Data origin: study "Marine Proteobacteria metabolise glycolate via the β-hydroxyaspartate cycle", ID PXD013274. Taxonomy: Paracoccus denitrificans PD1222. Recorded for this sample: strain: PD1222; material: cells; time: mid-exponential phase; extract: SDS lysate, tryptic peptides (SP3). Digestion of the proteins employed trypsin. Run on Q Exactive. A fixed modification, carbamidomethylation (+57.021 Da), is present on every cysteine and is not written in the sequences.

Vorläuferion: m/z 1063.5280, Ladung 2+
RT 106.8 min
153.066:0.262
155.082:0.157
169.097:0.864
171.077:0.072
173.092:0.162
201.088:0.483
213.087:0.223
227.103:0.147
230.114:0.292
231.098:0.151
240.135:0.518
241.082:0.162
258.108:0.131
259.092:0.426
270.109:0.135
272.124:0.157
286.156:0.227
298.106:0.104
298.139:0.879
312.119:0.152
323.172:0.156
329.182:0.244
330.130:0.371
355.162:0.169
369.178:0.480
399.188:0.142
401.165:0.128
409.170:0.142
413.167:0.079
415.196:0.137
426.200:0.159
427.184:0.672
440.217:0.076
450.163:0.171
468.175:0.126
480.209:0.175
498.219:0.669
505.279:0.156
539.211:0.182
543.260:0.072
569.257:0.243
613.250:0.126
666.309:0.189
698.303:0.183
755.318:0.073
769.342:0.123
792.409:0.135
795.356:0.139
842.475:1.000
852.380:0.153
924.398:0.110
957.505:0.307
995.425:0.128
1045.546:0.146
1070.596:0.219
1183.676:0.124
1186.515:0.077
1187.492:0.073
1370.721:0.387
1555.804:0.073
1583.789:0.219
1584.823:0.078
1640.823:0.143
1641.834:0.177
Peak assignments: y7 = 842.475, y8 +D = 957.505, y9 +L = 1070.596, y10 +L = 1183.676, y14 = 1583.789, y14^2 = 792.409, y15 +G = 1640.823, b2 +VW = 286.156, b3 +E = 415.196, b5 +AG = 543.260, y15 M+1 = 1641.834
Peptide matches:
  VWEAGPGDMLLDPQTVELR (good, 90%)
Mods: none
Calculated monoisotopic mass: 2125.0514 Da
Mass error: -4.7 ppm
Share of listed intensity explained: 19%
Source protein: Amino acid ABC transporter ATP-binding protein, PAAT family (Pden_4668, A1BB35)
Species: Paracoccus denitrificans
Neutral mass: 2125.041 Da